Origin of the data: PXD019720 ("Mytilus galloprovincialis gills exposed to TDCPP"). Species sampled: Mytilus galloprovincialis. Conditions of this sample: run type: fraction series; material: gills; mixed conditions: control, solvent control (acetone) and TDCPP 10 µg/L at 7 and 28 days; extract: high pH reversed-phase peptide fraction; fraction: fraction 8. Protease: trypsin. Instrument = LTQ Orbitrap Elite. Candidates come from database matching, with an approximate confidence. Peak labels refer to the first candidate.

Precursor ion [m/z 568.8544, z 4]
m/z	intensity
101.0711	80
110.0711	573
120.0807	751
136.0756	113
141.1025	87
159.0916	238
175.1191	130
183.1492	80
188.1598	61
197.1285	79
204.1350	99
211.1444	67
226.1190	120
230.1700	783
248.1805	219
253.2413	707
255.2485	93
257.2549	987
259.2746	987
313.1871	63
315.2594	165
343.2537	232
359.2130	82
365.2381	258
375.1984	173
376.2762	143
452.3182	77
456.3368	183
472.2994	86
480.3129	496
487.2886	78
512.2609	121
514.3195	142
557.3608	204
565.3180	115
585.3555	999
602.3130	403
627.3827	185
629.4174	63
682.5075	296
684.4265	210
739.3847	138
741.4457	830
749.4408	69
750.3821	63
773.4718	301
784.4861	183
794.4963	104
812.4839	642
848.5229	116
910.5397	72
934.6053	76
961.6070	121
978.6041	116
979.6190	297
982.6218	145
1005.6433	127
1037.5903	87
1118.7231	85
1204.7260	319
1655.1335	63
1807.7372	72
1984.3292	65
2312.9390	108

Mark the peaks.
376.2762 is y1 +K[+229.1629], 934.6053 is y4 +SNK[+229.1629], 1005.6433 is y5 +A, 1118.7231 is y6 +I, 514.3195 is b4, 585.3555 is b5 +A, 684.4265 is b6 +V, 741.4457 is b7 +G, 812.4839 is b8 +A, 1037.5903 is b11-H2O, 557.3608 is a5, 784.4861 is a8, 230.1700 is tag ion

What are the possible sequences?
[+229.1629]-GLGGAVGAVGSVIASNK[+229.1629]K[+229.1629]
ID confidence: 98%
Alternatives: none

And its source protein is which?
Receptor-interacting serine/threonine-protein kinase 5 (MGAL_10B022199, A0A8B6D3Z5), residues 570 to 587.

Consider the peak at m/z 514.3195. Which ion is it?
Peak at m/z 514.3195, assigned b4: the first 4 residues (GLGG), charge 1+.

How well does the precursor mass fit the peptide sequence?
Referenced to the computed m/z of 568.8544, the error is +0.1 ppm.